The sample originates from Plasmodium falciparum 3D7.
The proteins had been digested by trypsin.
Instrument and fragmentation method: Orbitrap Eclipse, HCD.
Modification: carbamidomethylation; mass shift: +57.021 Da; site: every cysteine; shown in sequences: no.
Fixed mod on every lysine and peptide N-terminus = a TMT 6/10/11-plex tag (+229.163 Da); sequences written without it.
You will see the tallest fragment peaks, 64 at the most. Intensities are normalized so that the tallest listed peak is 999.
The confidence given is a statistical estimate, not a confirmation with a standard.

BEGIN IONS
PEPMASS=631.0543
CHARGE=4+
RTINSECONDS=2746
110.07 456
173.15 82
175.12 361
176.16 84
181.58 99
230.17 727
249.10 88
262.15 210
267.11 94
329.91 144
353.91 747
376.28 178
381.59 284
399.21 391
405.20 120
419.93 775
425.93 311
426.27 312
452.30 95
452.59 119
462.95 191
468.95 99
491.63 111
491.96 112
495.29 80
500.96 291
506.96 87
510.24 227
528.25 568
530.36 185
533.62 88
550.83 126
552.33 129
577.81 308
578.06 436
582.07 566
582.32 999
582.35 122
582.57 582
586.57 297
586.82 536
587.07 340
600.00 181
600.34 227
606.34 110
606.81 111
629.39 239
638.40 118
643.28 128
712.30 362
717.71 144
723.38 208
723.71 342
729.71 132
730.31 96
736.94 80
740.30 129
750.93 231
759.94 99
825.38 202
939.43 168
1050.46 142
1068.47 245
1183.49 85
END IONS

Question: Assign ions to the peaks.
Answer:
immonium H 110.07
y1 175.12
cleaved tag 230.17
y2 262.15
b3^3 353.91
y3 399.21
b5^3 452.59
y4-H2O 510.24
y4 528.25
b3^2 530.36
b7^3 533.62
b5-H3PO4^2 629.39
y5 643.28
y6-H3PO4 712.30
b7-H3PO4^2 750.93
y7-H3PO4 825.38
y8-H3PO4 939.43
y9-H3PO4 1068.47
y10-H3PO4 1183.49

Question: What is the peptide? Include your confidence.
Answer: KKDT[Phospho]DENIS[Phospho]DEHSR (confidence 99%)

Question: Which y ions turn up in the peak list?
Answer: y1, y2, y3, y4 and y5.